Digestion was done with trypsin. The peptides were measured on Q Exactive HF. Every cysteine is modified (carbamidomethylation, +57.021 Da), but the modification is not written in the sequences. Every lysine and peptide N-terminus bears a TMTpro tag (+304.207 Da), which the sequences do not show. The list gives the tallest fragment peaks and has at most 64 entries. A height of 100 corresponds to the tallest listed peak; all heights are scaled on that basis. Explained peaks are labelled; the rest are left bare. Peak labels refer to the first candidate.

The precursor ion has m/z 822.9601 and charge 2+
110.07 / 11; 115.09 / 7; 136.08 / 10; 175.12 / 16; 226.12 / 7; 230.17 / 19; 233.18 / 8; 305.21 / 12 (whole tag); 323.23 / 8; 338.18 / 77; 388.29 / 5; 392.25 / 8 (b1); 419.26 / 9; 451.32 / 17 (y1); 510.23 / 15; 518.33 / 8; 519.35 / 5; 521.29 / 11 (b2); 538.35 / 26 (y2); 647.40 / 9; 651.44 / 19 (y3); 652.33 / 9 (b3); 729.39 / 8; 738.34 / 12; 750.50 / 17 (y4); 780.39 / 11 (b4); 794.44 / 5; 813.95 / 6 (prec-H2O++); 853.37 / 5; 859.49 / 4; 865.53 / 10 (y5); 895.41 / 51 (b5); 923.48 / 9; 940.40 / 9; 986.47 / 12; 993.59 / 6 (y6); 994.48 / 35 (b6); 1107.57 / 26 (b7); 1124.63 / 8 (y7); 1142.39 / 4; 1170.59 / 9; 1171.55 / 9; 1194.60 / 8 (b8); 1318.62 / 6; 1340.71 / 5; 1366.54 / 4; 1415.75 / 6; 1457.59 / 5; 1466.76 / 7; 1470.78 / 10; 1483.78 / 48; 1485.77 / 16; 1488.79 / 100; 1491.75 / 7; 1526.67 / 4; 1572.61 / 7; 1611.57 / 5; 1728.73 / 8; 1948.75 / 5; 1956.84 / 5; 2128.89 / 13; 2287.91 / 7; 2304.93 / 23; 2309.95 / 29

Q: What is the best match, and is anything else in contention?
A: SEMQDVISK
Match confidence: 0.99

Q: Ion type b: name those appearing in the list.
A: b1, b2, b3, b4, b5, b6, b7 and b8.

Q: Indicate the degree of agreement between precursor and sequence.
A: Theory gives m/z 822.9598; the error is then +0.4 ppm.